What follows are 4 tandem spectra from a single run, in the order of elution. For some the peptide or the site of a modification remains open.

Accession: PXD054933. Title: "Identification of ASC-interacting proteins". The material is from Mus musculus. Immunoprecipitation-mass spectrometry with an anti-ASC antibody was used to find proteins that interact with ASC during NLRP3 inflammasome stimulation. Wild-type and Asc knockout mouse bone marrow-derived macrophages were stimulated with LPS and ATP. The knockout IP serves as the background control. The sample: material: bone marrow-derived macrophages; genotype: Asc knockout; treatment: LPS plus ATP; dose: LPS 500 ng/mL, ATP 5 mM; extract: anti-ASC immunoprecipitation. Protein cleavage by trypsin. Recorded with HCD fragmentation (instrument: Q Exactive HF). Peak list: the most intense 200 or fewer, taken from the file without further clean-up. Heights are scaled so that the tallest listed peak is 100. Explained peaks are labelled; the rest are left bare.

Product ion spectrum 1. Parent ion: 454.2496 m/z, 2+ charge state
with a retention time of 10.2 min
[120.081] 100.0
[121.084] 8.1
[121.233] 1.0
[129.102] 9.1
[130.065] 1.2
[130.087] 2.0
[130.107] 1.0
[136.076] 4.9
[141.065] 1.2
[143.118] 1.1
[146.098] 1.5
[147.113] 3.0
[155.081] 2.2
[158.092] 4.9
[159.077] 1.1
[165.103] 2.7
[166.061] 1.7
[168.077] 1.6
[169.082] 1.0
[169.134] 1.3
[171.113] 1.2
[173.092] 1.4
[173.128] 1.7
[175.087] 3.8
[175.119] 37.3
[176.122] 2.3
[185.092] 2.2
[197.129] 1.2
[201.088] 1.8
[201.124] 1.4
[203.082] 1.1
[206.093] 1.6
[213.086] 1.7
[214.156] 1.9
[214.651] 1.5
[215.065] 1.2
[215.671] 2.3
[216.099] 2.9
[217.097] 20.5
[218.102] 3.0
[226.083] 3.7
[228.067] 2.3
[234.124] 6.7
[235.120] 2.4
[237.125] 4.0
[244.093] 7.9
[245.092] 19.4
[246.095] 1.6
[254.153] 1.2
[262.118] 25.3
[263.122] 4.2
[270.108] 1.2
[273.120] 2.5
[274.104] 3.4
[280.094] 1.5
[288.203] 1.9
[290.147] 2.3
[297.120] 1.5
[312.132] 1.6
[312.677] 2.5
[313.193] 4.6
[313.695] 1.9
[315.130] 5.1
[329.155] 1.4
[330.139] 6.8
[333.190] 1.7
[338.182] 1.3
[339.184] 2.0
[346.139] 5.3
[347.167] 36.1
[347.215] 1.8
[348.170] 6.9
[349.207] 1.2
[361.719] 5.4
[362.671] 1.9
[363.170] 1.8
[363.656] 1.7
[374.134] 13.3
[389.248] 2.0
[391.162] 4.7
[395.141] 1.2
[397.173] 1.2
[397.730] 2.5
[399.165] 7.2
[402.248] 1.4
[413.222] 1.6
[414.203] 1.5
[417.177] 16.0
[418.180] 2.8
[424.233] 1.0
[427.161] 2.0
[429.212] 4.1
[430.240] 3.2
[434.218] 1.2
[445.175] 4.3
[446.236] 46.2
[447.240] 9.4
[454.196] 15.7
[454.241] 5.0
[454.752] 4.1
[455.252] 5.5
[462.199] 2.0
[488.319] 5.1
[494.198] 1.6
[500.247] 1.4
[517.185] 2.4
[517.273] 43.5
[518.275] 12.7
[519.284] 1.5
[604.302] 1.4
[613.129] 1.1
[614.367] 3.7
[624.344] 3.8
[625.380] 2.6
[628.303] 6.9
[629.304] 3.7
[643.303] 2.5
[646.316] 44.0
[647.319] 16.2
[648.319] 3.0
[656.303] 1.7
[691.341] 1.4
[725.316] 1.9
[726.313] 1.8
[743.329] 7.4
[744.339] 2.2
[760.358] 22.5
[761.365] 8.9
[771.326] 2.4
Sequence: none found
Seems to contain ions of: FNEAVGDR, charge 2, m/z 454.22; its peaks: y1 at 175.119 | b2 at 262.118 | y2 at 290.147 | y3 at 347.167 | b3 at 391.162 | y4 at 446.236 | b4 at 462.199 | y5 at 517.273 | y6 at 646.316 | y7 at 760.358

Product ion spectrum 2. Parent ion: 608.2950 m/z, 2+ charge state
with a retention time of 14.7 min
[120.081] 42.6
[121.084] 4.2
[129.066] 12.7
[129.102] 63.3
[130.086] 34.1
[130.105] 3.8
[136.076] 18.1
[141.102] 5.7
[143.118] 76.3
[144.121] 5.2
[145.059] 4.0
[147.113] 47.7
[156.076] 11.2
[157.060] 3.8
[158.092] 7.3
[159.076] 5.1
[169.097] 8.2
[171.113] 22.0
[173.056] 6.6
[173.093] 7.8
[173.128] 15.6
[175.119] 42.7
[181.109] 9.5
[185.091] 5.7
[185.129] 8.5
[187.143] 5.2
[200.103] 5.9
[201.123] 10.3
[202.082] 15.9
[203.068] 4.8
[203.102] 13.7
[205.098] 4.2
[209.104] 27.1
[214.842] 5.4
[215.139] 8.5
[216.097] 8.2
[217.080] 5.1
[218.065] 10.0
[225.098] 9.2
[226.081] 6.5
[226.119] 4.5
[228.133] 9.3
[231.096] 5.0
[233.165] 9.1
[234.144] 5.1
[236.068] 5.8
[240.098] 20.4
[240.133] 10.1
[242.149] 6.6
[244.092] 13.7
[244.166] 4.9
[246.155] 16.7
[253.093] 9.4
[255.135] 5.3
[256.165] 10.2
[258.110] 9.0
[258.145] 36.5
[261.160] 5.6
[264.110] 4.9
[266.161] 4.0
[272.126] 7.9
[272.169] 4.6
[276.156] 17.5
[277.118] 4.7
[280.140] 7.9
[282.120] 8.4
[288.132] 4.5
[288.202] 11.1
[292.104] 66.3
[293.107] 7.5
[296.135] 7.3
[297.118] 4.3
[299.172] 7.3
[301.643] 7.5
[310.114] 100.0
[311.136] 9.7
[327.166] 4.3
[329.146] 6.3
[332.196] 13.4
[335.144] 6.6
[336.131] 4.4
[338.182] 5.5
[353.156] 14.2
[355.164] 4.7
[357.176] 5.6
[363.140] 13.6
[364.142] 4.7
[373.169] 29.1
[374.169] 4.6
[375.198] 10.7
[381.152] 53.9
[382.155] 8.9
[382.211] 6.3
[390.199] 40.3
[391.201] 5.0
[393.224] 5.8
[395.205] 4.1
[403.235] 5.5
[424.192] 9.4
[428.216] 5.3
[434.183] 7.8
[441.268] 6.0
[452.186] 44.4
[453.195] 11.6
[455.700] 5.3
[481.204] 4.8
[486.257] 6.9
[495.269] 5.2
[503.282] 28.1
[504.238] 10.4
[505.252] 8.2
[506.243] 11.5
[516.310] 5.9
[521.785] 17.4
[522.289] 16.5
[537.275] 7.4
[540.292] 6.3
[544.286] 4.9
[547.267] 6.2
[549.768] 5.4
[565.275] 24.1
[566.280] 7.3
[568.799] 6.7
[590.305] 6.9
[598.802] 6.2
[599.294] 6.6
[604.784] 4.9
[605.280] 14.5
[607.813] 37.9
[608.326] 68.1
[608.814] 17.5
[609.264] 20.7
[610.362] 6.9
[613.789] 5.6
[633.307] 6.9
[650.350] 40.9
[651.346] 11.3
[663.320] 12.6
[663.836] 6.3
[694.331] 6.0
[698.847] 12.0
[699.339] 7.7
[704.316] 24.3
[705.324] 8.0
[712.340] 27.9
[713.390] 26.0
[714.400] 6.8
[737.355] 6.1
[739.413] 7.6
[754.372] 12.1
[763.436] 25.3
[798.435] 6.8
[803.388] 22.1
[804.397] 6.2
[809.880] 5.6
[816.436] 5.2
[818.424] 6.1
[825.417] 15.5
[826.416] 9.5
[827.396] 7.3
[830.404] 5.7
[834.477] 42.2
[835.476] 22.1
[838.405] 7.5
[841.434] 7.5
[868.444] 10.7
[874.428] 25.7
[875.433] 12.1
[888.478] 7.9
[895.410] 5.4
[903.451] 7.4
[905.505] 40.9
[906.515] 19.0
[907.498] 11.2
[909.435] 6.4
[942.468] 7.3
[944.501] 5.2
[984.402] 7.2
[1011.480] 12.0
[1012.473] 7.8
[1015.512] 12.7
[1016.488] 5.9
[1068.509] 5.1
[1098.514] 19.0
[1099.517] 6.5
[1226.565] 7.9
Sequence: unidentified

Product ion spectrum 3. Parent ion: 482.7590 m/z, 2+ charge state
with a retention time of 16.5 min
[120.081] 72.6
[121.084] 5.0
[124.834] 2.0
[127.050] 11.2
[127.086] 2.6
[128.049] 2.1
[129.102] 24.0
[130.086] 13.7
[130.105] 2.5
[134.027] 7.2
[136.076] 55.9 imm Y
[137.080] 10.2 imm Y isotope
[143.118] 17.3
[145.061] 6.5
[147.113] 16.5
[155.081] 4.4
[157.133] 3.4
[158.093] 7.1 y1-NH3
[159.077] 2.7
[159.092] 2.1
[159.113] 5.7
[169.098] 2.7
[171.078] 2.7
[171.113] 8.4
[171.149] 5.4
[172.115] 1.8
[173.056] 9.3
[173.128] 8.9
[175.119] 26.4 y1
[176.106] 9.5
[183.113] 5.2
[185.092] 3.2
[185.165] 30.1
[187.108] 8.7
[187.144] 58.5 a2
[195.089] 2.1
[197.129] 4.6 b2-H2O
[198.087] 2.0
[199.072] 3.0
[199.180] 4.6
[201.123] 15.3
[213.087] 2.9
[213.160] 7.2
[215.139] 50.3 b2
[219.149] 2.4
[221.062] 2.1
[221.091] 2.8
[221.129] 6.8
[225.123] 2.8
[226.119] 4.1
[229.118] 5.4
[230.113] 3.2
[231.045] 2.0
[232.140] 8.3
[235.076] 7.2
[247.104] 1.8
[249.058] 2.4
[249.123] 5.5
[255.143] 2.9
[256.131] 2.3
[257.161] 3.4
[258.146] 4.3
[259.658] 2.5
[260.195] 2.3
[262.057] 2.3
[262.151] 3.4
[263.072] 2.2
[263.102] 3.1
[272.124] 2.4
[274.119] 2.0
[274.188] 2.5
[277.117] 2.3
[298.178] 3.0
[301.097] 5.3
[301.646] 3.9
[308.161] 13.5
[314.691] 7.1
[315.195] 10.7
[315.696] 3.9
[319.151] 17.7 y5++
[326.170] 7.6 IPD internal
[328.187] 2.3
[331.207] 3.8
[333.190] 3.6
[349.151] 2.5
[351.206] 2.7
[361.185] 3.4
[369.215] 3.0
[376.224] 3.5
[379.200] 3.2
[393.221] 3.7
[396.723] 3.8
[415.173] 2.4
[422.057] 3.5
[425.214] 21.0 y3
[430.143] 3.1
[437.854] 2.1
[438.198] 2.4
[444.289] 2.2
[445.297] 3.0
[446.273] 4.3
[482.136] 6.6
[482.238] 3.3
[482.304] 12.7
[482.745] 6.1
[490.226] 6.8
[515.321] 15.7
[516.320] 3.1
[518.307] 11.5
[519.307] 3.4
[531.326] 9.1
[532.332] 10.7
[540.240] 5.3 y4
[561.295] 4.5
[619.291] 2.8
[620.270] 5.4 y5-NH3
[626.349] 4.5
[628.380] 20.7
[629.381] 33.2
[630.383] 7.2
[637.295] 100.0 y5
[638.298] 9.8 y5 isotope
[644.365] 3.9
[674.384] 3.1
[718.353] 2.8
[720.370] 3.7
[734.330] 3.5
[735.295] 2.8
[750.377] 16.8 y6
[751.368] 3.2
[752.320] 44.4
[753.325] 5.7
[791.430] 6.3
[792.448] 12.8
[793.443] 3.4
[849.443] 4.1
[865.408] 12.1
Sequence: TLIPDSYR
Probability: 75%
Other possibilities: anything else (25%)

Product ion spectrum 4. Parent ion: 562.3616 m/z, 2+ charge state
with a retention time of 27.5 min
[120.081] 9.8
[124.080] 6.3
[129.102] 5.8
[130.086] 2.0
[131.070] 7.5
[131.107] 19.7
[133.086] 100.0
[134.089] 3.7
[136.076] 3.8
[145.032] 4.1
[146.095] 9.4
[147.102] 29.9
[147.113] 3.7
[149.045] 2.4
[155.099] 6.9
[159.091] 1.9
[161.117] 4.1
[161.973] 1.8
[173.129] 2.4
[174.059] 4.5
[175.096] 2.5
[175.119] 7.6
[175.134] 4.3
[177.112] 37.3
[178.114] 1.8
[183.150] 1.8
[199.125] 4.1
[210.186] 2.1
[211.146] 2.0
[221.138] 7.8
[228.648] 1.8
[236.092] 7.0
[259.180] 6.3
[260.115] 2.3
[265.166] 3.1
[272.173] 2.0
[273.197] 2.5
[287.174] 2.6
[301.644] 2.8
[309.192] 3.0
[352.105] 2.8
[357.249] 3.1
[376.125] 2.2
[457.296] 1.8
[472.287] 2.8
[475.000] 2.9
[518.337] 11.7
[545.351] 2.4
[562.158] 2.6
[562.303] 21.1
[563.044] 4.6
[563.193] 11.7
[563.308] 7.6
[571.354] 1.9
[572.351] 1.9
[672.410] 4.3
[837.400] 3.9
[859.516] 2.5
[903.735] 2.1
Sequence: none found